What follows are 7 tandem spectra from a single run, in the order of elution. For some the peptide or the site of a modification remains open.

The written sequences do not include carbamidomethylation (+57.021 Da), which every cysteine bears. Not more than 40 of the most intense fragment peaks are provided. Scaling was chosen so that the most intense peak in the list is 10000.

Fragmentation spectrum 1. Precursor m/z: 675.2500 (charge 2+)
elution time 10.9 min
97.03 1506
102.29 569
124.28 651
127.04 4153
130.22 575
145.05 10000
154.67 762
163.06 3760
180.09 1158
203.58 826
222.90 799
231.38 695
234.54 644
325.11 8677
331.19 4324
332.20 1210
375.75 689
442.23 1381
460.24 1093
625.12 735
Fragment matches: nothing assigned
Suggested sequence: no confident match

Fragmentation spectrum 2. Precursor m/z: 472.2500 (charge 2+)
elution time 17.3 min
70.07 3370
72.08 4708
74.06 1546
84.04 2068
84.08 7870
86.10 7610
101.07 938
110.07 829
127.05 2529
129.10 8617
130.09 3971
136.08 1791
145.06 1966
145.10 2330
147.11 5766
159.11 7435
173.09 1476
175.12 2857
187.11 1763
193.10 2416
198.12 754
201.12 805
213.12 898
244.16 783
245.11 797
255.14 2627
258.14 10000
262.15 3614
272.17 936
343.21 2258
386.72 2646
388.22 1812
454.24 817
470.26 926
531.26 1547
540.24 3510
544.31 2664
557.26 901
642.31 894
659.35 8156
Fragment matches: nothing assigned
Suggested sequence: no confident match

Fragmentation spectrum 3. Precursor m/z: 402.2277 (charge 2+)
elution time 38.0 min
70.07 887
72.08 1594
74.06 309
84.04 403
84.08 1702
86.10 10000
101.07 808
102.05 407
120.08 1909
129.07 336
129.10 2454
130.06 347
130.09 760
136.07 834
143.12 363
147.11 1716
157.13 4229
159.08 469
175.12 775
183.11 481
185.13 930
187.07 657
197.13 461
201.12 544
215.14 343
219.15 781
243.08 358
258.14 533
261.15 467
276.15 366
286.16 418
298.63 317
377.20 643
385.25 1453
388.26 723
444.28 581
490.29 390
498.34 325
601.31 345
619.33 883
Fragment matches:
* 147.11 = y1
* 276.15 = y2
* 377.20 = y3
* 490.29 = y4
* 619.33 = y5
* 185.13 = b2
* 129.10 = y1-H2O
* 130.09 = y1-NH3
* 258.14 = y2-H2O
* 601.31 = y5-H2O
* 157.13 = a2
* 197.13 = internal LT-H2O
* 215.14 = internal LT
* 74.06 = imm T
* 84.04 = imm E-H2O
* 84.08 = imm K-NH3
* 86.10 = imm L/I
* 102.05 = imm E
Suggested sequence: ALELTEK
Conf.: 90%
Could also be: none found
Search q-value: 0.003
Protein match: Mitochondrial-processing peptidase subunit alpha (MAS2, P11914)
Taxon: Saccharomyces cerevisiae

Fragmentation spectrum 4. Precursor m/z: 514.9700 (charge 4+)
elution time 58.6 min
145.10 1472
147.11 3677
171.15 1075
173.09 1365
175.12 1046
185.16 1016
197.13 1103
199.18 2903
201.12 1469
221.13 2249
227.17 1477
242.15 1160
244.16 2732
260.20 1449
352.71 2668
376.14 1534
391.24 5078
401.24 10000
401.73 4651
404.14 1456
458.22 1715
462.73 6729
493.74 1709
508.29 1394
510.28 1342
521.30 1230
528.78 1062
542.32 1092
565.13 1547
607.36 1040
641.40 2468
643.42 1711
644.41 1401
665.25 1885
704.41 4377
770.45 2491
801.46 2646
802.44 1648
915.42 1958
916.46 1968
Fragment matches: nothing assigned
Suggested sequence: no peptide assigned

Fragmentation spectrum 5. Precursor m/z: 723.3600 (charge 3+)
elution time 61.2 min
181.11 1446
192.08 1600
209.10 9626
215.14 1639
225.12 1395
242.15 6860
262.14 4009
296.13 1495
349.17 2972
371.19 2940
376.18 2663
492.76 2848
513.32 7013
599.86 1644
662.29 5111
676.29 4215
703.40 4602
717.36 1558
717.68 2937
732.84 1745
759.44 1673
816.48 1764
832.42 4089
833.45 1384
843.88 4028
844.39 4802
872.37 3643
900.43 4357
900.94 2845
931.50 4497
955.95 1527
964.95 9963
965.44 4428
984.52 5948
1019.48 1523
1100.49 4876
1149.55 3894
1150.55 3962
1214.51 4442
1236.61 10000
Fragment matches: nothing assigned
Suggested sequence: no reliable match

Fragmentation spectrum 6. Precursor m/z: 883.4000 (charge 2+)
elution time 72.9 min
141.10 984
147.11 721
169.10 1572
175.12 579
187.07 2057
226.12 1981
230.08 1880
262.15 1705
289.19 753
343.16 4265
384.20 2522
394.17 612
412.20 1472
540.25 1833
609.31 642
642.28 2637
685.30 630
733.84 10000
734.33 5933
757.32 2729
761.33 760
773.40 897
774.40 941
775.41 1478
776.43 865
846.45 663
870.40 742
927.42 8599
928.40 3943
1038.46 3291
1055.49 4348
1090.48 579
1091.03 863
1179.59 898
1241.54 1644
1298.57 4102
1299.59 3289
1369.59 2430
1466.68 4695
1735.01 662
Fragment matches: nothing assigned
Suggested sequence: unknown

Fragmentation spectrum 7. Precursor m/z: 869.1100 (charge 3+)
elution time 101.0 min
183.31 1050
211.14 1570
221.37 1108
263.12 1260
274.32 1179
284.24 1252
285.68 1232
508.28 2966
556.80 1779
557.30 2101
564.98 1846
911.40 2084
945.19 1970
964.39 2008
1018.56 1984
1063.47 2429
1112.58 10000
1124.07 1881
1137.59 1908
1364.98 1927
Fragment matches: nothing assigned
Suggested sequence: unidentified

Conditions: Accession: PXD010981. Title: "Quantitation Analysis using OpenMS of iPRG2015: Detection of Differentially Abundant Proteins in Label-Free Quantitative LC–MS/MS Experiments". Sample source (organism): Saccharomyces cerevisiae. Sample details: strain: S288c (ATCC 204508); material: tryptic digest of whole cells with spiked-in protein digests; spike-in mixture: sample 1. Proteolysis was carried out with trypsin. The fragmentation method was HCD, and the measurements were made on Q Exactive.